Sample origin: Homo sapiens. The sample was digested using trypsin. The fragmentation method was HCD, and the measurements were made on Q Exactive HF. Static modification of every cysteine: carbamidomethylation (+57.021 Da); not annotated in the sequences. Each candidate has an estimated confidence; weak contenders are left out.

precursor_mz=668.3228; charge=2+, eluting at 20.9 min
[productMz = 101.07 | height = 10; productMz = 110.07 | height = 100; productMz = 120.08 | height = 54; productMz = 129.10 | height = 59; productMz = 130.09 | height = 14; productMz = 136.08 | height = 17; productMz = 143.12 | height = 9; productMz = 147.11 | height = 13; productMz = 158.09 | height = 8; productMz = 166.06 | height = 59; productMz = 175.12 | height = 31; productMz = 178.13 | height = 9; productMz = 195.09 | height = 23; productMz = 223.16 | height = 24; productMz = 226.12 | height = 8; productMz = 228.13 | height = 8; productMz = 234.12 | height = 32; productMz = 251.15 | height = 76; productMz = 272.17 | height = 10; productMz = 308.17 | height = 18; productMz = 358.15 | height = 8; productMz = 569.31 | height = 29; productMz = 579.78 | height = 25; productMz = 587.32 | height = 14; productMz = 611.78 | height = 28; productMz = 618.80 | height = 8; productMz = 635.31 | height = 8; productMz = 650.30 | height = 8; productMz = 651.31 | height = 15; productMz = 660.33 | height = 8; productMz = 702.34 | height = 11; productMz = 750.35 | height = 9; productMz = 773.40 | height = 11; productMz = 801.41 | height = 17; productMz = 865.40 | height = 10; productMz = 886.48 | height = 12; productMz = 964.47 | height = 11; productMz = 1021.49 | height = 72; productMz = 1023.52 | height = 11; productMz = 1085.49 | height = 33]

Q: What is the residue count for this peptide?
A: It has 11 residues.

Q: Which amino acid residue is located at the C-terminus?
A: Residue: arginine (R).

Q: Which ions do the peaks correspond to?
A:
y1 +R 175.12
y5 651.31
y7 +VD 865.40
y9 +GY 1085.49
y10++ +H 611.78
b2 +IH 251.15
b3 +G 308.17
y1-NH3 158.09
y5-CH4SO 587.32
y6-CH4SO 702.34
y7-CH4SO 801.41
y8-CH4SO 964.47
y9-CH4SO 1021.49
y10-CH4SO++ 579.78
a2 223.16
internal-HGY 358.15
imm H 110.07
imm Y 136.08

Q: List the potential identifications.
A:
1) IHGYVDEVM(+15.99)TR: 0.99

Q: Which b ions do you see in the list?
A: b2 and b3.

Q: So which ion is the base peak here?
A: The signal at m/z 110.07 corresponds to imm H, namely the immonium ion of histidine.